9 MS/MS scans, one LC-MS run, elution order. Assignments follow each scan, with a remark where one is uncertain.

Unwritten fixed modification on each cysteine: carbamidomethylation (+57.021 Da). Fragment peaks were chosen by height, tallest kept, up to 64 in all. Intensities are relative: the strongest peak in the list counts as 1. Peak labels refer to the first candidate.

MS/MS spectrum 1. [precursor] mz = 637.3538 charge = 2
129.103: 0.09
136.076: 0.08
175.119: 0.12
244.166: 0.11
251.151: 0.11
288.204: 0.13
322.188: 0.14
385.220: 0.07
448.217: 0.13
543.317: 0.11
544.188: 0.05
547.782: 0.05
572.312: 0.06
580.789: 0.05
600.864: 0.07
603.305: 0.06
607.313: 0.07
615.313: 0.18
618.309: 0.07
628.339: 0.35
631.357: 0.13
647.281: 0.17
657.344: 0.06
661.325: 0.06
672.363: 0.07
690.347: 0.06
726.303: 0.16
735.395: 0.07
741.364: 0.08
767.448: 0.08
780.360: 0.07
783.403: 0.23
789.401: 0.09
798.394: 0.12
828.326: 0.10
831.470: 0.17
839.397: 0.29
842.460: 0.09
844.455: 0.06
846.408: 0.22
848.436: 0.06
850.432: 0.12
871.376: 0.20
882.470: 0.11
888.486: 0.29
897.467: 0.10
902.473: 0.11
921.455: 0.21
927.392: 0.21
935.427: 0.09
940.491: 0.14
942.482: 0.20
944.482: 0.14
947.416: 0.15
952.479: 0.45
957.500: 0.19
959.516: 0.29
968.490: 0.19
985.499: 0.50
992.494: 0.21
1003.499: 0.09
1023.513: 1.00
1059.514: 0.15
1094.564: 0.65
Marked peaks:
175.119 y1
288.204 y2
888.486 y8
1003.499 y9
385.220 b3
672.363 b6
985.499 b9
957.500 a9
628.339 p-NH3²⁺
First choice: RLDSLSPSELR picked at isotope +1
Estimated confidence: 98%
Chemical formula: C53H93N17O19; Theoretical neutral mass: 1271.6834 Da; Matched intensity: 18%; Stretches of unproven order: R1-L2, S4-S6, P7-E9

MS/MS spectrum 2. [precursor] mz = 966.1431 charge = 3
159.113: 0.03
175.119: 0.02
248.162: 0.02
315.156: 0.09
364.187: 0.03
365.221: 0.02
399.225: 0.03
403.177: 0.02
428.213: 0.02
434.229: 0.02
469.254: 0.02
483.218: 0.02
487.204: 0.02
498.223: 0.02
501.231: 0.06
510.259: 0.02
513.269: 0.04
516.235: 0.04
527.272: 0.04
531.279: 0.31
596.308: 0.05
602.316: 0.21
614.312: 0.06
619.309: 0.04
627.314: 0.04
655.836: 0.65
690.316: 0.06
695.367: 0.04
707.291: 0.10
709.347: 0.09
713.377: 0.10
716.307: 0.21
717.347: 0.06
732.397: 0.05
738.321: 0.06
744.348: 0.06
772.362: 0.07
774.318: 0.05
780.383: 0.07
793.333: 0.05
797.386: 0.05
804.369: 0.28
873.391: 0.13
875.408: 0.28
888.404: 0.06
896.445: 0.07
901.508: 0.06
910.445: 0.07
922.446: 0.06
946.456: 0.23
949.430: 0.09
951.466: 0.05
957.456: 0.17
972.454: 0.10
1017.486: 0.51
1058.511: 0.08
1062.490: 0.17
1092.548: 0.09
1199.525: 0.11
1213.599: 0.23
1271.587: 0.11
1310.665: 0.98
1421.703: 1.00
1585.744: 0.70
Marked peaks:
248.162 y2
434.229 y4
531.279 y5
602.316 y6
717.347 y7
804.369 y8
875.408 y9
946.456 y10
1017.486 y11
1213.599 y13
1310.665 y14
655.836 y14²⁺
501.231 b5
614.312 b6
713.377 b7
1585.744 b14
513.269 y5-H2O
1421.703 y15-H2O
483.218 b5-H2O
596.308 b6-H2O
695.367 b7-H2O
159.113 a2
365.221 internal PPVA
399.225 internal ADIV
428.213 internal QADI
487.204 internal VEEE
516.235 internal EEEK
First choice: SVQADIVVEEEKEEPPVAAASDAPGETK picked at isotope +1
Estimated confidence: 99%
Chemical formula: C123H199N31O49; Theoretical neutral mass: 2894.4033 Da; Matched intensity: 69%; Stretches of unproven order: S1-D5, V8-E14, P16-V17, G25-E26, T27-K28

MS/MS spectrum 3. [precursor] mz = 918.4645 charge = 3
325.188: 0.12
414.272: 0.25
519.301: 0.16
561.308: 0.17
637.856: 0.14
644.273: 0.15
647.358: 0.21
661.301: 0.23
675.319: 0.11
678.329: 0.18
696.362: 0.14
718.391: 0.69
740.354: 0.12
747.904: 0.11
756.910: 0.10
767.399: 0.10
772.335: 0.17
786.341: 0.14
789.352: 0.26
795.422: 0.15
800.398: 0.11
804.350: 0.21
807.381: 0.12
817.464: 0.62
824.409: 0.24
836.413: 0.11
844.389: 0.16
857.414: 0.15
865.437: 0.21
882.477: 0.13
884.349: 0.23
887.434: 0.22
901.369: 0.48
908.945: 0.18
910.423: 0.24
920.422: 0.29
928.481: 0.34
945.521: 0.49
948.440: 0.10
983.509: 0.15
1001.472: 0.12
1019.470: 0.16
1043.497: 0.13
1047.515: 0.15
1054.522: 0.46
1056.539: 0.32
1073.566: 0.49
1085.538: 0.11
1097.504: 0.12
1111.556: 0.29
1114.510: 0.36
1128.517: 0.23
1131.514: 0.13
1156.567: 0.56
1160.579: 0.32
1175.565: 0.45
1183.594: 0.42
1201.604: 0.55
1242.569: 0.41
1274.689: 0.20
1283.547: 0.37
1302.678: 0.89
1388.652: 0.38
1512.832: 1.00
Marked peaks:
414.272 y4
1047.515 y9
1175.565 y11
561.308 b6
948.440 b10
1019.470 b11
800.398 y7-H2O
983.509 y9-CH4SO
844.389 b9-NH3
1001.472 b11-H2O
1201.604 b13-H2O
First choice: AGGYLVDNASALSLSSAGATQEQM[Oxidation]PLGK picked at isotope +1
Estimated confidence: 60%
Close rivals: anything else (40%)

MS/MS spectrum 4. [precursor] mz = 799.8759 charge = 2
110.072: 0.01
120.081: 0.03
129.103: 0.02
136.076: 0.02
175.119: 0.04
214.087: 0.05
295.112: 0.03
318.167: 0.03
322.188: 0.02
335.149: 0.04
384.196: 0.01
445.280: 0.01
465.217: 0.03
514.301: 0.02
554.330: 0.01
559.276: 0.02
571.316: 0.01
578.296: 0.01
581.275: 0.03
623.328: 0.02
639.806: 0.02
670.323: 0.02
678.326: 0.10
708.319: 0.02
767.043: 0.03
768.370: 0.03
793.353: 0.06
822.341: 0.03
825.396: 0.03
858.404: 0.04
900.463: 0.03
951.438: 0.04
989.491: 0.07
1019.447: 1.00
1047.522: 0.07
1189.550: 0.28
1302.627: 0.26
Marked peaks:
175.119 y1
678.326 y5
793.353 y6
1019.447 y8
1189.550 y10
1302.627 y11
295.112 b2
465.217 b4
578.296 b5
514.301 b5-CH4SO
120.081 immonium F
First choice: FM[Oxidation]IGLPEDTCIER picked at isotope +2
Estimated confidence: 99%
Chemical formula: C68H109N17O23S2; Theoretical neutral mass: 1595.7324 Da; Matched intensity: 72%; Stretches of unproven order: F1-M2, P6-E7, T9-E12

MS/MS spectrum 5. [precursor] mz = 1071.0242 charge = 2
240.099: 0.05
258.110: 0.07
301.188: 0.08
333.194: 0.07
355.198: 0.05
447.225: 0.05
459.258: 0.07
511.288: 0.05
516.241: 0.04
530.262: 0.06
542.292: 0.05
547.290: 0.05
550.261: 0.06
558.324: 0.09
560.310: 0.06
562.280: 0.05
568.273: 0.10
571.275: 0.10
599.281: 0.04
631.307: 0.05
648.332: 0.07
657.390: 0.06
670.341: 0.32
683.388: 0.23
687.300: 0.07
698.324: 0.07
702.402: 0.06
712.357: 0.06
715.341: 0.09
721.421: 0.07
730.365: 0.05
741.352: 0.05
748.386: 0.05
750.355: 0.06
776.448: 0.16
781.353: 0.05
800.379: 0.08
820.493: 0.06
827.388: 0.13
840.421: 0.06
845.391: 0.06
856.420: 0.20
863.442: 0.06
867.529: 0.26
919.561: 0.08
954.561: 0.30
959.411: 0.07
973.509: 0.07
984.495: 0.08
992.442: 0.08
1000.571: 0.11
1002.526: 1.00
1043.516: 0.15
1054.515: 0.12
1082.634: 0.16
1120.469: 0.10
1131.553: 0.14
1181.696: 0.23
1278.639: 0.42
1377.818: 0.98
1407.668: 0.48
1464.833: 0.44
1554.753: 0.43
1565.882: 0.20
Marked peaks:
333.194 y2
547.290 y4
648.332 y5
1002.526 y8
1278.639 y10
1407.668 y11
1554.753 y12
258.110 b2
530.262 y4-NH3
631.307 y5-NH3
240.099 b2-H2O
568.273 b5-H2O
715.341 b6-H2O
992.442 b8-NH3
355.198 internal PEK
571.275 internal PEKTD
670.341 internal PEKTDV
First choice: EQLNTFEFEPEKTDVWK picked at isotope +1
Estimated confidence: 99%
Chemical formula: C98H142N22O32; Theoretical neutral mass: 2139.0161 Da; Matched intensity: 37%; Stretches of unproven order: E1-Q2, L3-T5, F8-E9, P10-K12, D14-V15, W16-K17

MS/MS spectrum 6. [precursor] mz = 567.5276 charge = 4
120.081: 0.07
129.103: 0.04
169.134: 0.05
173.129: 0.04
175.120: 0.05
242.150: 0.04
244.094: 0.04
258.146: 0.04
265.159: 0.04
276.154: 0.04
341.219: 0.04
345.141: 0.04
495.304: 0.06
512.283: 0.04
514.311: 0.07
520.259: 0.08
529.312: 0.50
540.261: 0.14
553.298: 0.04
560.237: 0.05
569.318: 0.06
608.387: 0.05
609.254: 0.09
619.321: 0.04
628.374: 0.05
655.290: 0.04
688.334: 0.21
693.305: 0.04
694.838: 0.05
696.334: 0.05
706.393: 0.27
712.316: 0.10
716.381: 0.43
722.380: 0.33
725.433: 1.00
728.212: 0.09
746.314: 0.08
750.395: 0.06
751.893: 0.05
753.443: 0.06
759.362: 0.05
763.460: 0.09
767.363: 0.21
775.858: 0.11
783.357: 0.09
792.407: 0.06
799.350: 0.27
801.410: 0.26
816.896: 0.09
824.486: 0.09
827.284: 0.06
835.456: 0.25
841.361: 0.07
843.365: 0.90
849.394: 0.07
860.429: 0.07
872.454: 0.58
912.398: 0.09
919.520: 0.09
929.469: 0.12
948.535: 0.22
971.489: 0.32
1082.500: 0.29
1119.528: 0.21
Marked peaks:
276.154 y2
609.254 y4
746.314 y5
843.365 y6
799.350 y12²⁺
345.141 b4
129.103 y1-H2O
258.146 y2-H2O
767.363 y12-CH4SO²⁺
553.298 b6-H2O
120.081 immonium F
First choice: TDGALLVNAM[Oxidation]FFKPHW[Dioxidation]DEK
Estimated confidence: 40%
Close rivals: anything else (60%)

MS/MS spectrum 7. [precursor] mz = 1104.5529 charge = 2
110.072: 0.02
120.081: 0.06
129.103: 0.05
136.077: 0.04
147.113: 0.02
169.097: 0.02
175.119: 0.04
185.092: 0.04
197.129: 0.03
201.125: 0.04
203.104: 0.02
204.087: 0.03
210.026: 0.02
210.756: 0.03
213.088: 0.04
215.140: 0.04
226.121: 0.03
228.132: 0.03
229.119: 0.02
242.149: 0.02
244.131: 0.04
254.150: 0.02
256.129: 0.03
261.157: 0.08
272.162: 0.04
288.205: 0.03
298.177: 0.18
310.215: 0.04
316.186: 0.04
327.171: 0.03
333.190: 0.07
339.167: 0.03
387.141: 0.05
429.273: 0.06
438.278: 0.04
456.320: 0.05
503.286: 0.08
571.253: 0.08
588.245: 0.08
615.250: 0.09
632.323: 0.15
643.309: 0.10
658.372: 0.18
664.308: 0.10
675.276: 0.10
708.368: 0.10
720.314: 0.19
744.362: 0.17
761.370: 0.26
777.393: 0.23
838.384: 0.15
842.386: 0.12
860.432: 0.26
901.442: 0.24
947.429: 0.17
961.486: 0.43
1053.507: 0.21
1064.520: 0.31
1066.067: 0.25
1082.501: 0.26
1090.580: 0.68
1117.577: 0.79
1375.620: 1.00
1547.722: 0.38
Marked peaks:
147.113 y1
261.157 y2
503.286 y4
632.323 y5
761.370 y6
860.432 y7
961.486 y8
1117.577 y10
1547.722 y14
203.104 b2
316.186 b3
429.273 b4
129.103 y1-H2O
244.131 y2-NH3
643.309 y12-NH3²⁺
185.092 b2-H2O
298.177 b3-H2O
First choice: TTLLTEMNNAGVTVEEEINK picked at isotope +2
Estimated confidence: 98%
Chemical formula: C92H156N24O36S; Theoretical neutral mass: 2205.0835 Da; Matched intensity: 35%; Stretches of unproven order: T5-E6, M7-A10, G11-V12, E17-I18

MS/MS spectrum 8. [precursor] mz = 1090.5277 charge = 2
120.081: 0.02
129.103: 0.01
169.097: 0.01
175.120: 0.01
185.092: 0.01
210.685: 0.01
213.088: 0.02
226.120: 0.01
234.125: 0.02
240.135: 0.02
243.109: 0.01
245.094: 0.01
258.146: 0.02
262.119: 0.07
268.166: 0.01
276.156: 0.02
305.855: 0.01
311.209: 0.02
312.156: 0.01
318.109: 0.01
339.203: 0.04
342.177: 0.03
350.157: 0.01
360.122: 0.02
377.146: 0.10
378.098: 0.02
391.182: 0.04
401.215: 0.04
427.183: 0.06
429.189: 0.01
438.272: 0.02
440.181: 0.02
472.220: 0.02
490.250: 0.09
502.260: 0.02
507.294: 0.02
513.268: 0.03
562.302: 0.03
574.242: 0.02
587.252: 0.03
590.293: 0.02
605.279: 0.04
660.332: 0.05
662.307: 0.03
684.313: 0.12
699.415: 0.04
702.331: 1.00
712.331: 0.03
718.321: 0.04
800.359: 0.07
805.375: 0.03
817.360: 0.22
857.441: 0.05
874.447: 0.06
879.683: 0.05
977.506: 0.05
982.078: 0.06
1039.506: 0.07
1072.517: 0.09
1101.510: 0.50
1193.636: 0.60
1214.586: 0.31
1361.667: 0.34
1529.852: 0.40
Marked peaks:
276.156 y2
391.182 y3
490.250 y4
605.279 y5
702.331 y6
817.360 y7
1101.510 y10
1214.586 y11
262.119 b2
377.146 b3
718.321 b7
129.103 y1-H2O
258.146 y2-H2O
684.313 y6-H2O
245.094 b2-NH3
360.122 b3-NH3
587.252 b6-NH3
800.359 b8-NH3
234.125 a2
185.092 internal DP-CO
213.088 internal DP
243.109 internal GAN
312.156 internal PDV
342.177 internal VGAN
427.183 internal DPDV
120.081 immonium F
First choice: NFDVGANVFLGNLDPDVDEK picked at isotope +2
Estimated confidence: 99%
Chemical formula: C96H144N24O34; Theoretical neutral mass: 2177.0277 Da; Matched intensity: 55%; Stretches of unproven order: N1-F2, V4-N7, V8-F9, G11-L13, E19-K20

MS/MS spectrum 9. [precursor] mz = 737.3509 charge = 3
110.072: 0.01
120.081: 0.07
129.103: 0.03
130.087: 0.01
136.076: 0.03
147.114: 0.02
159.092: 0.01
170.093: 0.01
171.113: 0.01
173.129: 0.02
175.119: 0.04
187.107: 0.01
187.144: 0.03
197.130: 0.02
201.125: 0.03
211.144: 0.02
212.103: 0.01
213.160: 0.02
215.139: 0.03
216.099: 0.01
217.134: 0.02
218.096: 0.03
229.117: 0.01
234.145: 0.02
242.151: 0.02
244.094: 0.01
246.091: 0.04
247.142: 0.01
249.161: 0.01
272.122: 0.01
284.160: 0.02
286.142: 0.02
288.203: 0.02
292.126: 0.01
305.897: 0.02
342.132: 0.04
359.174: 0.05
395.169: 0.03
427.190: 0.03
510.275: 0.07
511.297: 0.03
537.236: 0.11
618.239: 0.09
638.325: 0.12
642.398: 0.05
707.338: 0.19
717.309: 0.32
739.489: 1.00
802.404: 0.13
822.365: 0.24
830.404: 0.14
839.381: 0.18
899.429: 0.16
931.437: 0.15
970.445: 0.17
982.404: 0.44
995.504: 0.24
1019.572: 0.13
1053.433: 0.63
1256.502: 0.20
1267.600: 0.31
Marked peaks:
147.114 y1
537.236 y4
707.338 y6
822.365 y7
982.404 y8
1053.433 y9
215.139 b2
931.437 b8
129.103 y1-H2O
130.087 y1-NH3
187.107 y2-NH3
197.130 b2-H2O
187.144 a2
286.142 internal DGI
342.132 internal PED
618.239 internal PEDEF
717.309 internal PEDEFV
120.081 immonium F
159.092 immonium W
First choice: ITPEDEFVIIACDGIW[Dioxidation]DGK
Estimated confidence: 40%
Close rivals: anything else (60%)

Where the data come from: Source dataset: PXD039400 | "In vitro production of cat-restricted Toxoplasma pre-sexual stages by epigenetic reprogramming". Organisms in this study: Homo sapiens and Toxoplasma gondii RH. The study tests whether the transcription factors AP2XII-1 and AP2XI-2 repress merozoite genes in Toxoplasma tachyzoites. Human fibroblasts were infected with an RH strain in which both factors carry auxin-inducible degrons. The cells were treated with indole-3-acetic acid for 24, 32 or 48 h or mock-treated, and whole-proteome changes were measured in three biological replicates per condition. Enzymatic digestion was performed using trypsin. These spectra were measured on Q Exactive HF.